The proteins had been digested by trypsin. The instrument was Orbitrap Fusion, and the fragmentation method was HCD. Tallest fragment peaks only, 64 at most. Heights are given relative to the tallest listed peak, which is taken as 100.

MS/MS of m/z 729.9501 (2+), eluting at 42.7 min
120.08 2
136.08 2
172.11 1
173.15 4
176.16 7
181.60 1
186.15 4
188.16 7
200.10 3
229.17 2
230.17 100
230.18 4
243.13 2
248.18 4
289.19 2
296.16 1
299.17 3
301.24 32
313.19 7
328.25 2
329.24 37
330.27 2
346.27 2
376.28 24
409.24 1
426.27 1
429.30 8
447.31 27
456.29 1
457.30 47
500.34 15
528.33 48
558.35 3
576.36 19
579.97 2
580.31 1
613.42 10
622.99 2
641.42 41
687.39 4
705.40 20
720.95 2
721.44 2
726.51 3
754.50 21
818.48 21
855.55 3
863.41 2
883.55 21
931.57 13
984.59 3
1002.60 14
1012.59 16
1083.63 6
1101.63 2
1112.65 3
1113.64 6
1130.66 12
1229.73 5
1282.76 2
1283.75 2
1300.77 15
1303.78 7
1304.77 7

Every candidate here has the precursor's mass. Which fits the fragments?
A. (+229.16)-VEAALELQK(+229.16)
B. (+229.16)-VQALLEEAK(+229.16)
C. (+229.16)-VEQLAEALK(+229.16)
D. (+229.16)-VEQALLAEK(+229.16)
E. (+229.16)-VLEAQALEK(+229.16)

B fits best.

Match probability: 0.99
Ions assigned: intact tag = 230.17 | b3 = 528.33 | b2 = 457.30 | b4 = 641.42 | b1 = 329.24 | a1 = 301.24 | y2 = 447.31 | y1 = 376.28 | b5 = 754.50 | b6 = 883.55 | y5 = 818.48 | y4 = 705.40 | y3 = 576.36 | b7 = 1012.59 | a3 = 500.34 | y7 = 1002.60 | y6 = 931.57 | y8 = 1130.66 | a4 = 613.42 | a2 = 429.30 | int QAL = 313.19 | y8-NH3 = 1113.64 | b8 = 1083.63 | y4-H2O = 687.39 | y7-H2O = 984.59 | int QA = 200.10 | y3-H2O = 558.35 | a5 = 726.51 | y8-H2O = 1112.65 | a6 = 855.55 | int LE = 243.13 | parent-NH3^2 = 721.44 | parent-H2O^2 = 720.95 | int QALL = 426.27 | int QA-CO = 172.11